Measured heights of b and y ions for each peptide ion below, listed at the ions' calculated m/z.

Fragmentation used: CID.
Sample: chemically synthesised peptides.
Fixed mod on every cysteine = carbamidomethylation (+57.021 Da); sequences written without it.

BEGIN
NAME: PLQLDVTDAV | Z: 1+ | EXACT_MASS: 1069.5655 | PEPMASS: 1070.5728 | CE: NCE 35
peak;mass;INTENSITY;assignment
1;339.203;6.0;b3
2;452.287;7.0;b4
3;504.266;3.0;y5
4;567.314;23.0;b5
5;619.293;2.0;y6
6;666.382;20.0;b6
7;732.377;6.0;y7
8;767.430;19.0;b7
9;860.436;5.0;y8
10;882.457;59.0;b8
11;953.494;100.0;b9
END

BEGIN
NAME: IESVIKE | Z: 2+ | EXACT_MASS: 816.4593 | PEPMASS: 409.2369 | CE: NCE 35
peak;mass;INTENSITY;assignment
1;148.060;8.0;y1
2;243.134;48.0;b2
3;276.155;6.0;y2
4;330.166;4.0;b3
5;335.710;1.0;b6 2+
6;389.239;9.0;y3
7;429.234;3.0;b4
8;488.308;5.0;y4
9;542.318;8.0;b5
10;575.340;100.0;y5
11;670.413;10.0;b6
12;704.383;8.0;y6
END

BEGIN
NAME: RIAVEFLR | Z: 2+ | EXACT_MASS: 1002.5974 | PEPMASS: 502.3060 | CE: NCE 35
peak;mass;INTENSITY;assignment
1;175.119;52.0;y1
2;270.192;4.0;b2
3;285.174;2.0;b5 2+
4;288.203;9.0;y2
5;332.195;4.0;y5 2+
6;341.230;5.0;b3
7;358.708;3.0;b6 2+
8;415.250;6.0;b7 2+
9;424.255;10.0;y7 2+
10;435.271;99.0;y3
11;440.298;15.0;b4
12;564.314;11.0;y4
13;569.341;100.0;b5
14;663.382;9.0;y5
15;716.409;55.0;b6
16;734.420;41.0;y6
17;829.493;64.0;b7
18;847.504;50.0;y7
END

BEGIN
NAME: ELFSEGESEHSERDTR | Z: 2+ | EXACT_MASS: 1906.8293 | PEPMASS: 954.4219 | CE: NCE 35
peak;mass;INTENSITY;assignment
1;276.167;32.6;y2
2;391.194;2.2;y3
3;547.295;10.9;y4
4;558.755;17.4;y9 2+
5;573.241;2.2;b10 2+
6;606.277;2.2;b5
7;616.757;4.3;b11 2+
8;623.276;13.0;y10 2+
9;651.787;21.7;y11 2+
10;663.298;4.3;b6
11;716.308;6.5;y12 2+
12;759.824;13.0;y13 2+
13;763.369;2.2;y6
14;792.341;8.7;b7
15;816.842;4.3;b14 2+
16;867.366;4.3;b15 2+
17;879.373;8.7;b8
18;889.901;21.7;y15 2+
19;900.428;41.3;y7
20;1029.471;4.3;y8
21;1116.503;13.0;y9
22;1145.475;4.3;b10
23;1232.507;2.2;b11
24;1361.549;13.0;b12
25;1517.650;6.5;b13
26;1632.677;100.0;b14
27;1733.725;10.9;b15
END

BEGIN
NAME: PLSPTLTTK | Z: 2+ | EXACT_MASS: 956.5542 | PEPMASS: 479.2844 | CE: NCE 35
peak;mass;INTENSITY;assignment
1;147.113;1.0;y1
2;211.144;32.0;b2
3;248.160;1.0;y2
4;298.176;18.0;b3
5;349.208;2.0;y3
6;374.216;3.0;y7 2+
7;430.758;1.0;y8 2+
8;462.292;4.0;y4
9;563.340;2.0;y5
10;609.361;1.0;b6
11;660.393;37.0;y6
12;747.425;100.0;y7
13;811.456;2.0;b8
14;860.509;10.0;y8
END

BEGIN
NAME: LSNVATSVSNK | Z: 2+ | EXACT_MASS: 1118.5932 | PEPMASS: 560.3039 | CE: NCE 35
peak;mass;INTENSITY;assignment
1;201.123;3.0;b2
2;261.156;3.0;y2
3;315.166;11.0;b3
4;348.188;12.0;y3
5;414.235;29.0;b4
6;447.256;7.0;y4
7;460.246;6.0;y9 2+
8;485.272;14.0;b5
9;503.762;3.0;y10 2+
10;534.288;21.0;y5
11;586.320;5.0;b6
12;635.336;38.0;y6
13;673.352;2.0;b7
14;706.373;100.0;y7
15;772.420;4.0;b8
16;805.441;12.0;y8
17;859.452;2.0;b9
18;919.484;21.0;y9
19;973.495;1.0;b10
20;1006.516;4.0;y10
END

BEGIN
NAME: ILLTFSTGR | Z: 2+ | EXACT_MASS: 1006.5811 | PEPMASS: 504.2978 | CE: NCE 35
peak;mass;INTENSITY;assignment
1;227.175;40.0;b2
2;232.140;2.0;y2
3;333.188;5.0;y3
4;340.259;14.0;b3
5;391.214;8.0;y7 2+
6;420.220;22.0;y4
7;441.307;14.0;b4
8;447.756;1.0;y8 2+
9;567.289;29.0;y5
10;588.376;9.0;b5
11;668.336;49.0;y6
12;675.408;2.0;b6
13;781.420;100.0;y7
14;894.504;3.0;y8
END

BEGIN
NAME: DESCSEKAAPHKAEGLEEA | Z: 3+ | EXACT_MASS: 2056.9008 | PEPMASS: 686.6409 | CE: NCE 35
peak;mass;INTENSITY;assignment
1;219.098;2.2;y2
2;245.077;6.7;b2
3;332.109;2.2;b3
4;348.140;1.1;y3
5;454.177;2.2;b8 2+
6;489.695;3.4;b9 2+
7;492.139;2.2;b4
8;518.246;2.2;y5
9;538.222;1.1;b10 2+
10;540.770;23.6;y10 2+
11;576.288;5.6;y11 2+
12;579.172;2.2;b5
13;606.751;5.6;b11 2+
14;611.807;3.4;y12 2+
15;670.799;3.4;b12 2+
16;675.854;6.7;y13 2+
17;706.317;2.2;b13 2+
18;708.214;3.4;b6
19;718.325;1.1;y7
20;740.376;3.4;y14 2+
21;770.838;11.2;b14 2+
22;783.892;9.0;y15 2+
23;799.349;4.5;b15 2+
24;836.309;3.4;b7
25;846.420;7.9;y8
26;855.891;40.5;b16 2+
27;863.907;22.5;y16 2+
28;907.346;36.0;b8
29;920.413;100.0;b17 2+
30;978.383;19.1;b9
31;983.479;2.2;y9
32;984.934;12.4;b18 2+
33;1080.532;9.0;y10
34;1212.495;2.2;b11
END

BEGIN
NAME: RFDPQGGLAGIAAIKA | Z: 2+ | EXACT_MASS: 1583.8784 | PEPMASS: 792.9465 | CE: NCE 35
peak;mass;INTENSITY;assignment
1;304.177;3.0;b2
2;331.234;4.0;y3
3;402.271;6.0;y4
4;414.271;1.0;y9 2+
5;419.204;73.0;b3
6;436.225;2.0;b8 2+
7;471.743;3.0;b9 2+
8;473.308;6.0;y5
9;500.254;12.0;b10 2+
10;556.796;29.0;b11 2+
11;583.848;10.0;y13 2+
12;586.392;2.0;y6
13;592.315;55.0;b12 2+
14;627.833;54.0;b13 2+
15;643.414;4.0;y7
16;644.315;6.0;b5
17;684.375;15.0;b14 2+
18;701.337;3.0;b6
19;714.451;4.0;y8
20;714.896;2.0;y15 2+
21;748.423;7.0;b15 2+
22;758.358;4.0;b7
23;827.535;1.0;y9
24;871.442;8.0;b8
25;884.556;2.0;y10
26;941.578;3.0;y11
27;942.479;16.0;b9
28;999.501;16.0;b10
29;1112.585;19.0;b11
30;1166.689;100.0;y13
31;1183.622;17.0;b12
32;1254.659;44.0;b13
33;1281.716;2.0;y14
34;1367.743;64.0;b14
END

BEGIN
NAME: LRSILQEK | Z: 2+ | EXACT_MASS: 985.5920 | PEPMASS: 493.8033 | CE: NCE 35
peak;mass;INTENSITY;assignment
1;147.113;7.0;y1
2;259.153;5.0;y4 2+
3;270.192;7.0;b2
4;276.155;18.0;y2
5;356.229;3.0;b6 2+
6;357.224;4.0;b3
7;404.214;8.0;y3
8;420.751;4.0;b7 2+
9;437.261;6.0;y7 2+
10;470.309;27.0;b4
11;517.298;10.0;y4
12;583.393;60.0;b5
13;630.382;4.0;y5
14;711.451;100.0;b6
15;717.414;24.0;y6
16;840.494;97.0;b7
END

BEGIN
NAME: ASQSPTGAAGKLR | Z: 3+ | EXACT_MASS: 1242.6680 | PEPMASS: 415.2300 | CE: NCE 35
peak;mass;INTENSITY;assignment
1;159.076;11.0;b2
2;287.135;2.0;b3
3;336.711;1.0;y7 2+
4;374.167;7.0;b4
5;387.235;2.0;y8 2+
6;435.761;24.0;y9 2+
7;471.220;1.0;b5
8;473.319;1.0;y4
9;479.277;100.0;y10 2+
10;535.285;31.0;b12 2+
11;543.307;71.0;y11 2+
12;544.357;45.0;y5
13;586.823;10.0;y12 2+
END

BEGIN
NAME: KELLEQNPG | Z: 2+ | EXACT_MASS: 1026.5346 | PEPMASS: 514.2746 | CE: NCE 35
peak;mass;INTENSITY;assignment
1;173.092;45.0;y2
2;242.660;2.0;b4 2+
3;258.145;4.0;b2
4;287.135;12.0;y3
5;371.229;12.0;b3
6;415.194;14.0;y4
7;428.232;9.0;b7 2+
8;476.759;13.0;b8 2+
9;484.313;49.0;b4
10;544.236;17.0;y5
11;613.356;22.0;b5
12;657.320;15.0;y6
13;741.414;24.0;b6
14;770.404;4.0;y7
15;855.457;100.0;b7
16;899.447;1.0;y8
END